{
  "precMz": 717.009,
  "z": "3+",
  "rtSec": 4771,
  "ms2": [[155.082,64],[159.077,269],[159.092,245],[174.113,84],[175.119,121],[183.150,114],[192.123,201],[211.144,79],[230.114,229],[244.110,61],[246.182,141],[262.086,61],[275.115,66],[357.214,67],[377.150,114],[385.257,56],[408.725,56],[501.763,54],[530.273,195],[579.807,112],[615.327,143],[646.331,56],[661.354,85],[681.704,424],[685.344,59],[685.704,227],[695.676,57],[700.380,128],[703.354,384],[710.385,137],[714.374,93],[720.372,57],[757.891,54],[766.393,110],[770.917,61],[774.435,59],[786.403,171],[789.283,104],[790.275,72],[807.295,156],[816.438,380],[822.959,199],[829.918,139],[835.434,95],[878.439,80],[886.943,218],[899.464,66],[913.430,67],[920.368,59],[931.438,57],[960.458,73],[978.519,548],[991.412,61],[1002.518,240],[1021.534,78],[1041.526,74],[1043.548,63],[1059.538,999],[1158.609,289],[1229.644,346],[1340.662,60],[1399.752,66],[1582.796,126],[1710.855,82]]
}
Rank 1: TGAM[Oxidation]NSGDGIAVGWLGH[Carbamidomethyl]ASFK
Match confidence: low, 60%
Alternative assignments: TGAM[Oxidation]NSGDGIAVGWLGHASFK[Carbamidomethyl] [very low, 10%]
The doubt is over which residue is modified.
Neutral mass: 2148.005 Da
Annotation (top candidate): 159.077 (b2); 159.092 (imm(W)); 230.114 (b3); 244.110 (int(GW)); 262.086 (int(M[Oxidation]N)); 377.150 (b4); 408.725 (y7(2+)); 501.763 (y8(2+)); 530.273 (y9(2+)); 579.807 (y10(2+)); 615.327 (y11(2+)); 646.331 (y5); 685.344 (y6-H2O); 695.676 (prec-CH4SO(3+)); 700.380 (y13(2+)); 703.354 (y6); 757.891 (y14(2+)); 786.403 (y15(2+)); 789.283 (b9-H2O); 790.275 (b9-NH3); 807.295 (b9); 816.438 (y7); 829.918 (y16(2+)); 886.943 (y17(2+)); 960.458 (y18(2+)); 991.412 (b11); 1002.518 (y8); 1041.526 (y9-H2O); 1059.538 (y9); 1158.609 (y10); 1229.644 (y11); 1399.752 (y13)

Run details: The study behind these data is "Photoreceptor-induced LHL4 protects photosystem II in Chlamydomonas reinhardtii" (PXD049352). Sample organism: Chlamydomonas reinhardtii. The study examines how the LHC-like protein LHL4, induced by UV-B and blue light photoreceptor signalling in Chlamydomonas reinhardtii, protects photosystem II under light stress. Crosslinking mass spectrometry was applied to LHL4-containing blue native gel bands from thylakoids to map its interaction with monomeric photosystem II core complexes. Peptides were produced with trypsin as the protease. MS/MS acquired on Orbitrap Exploris 480.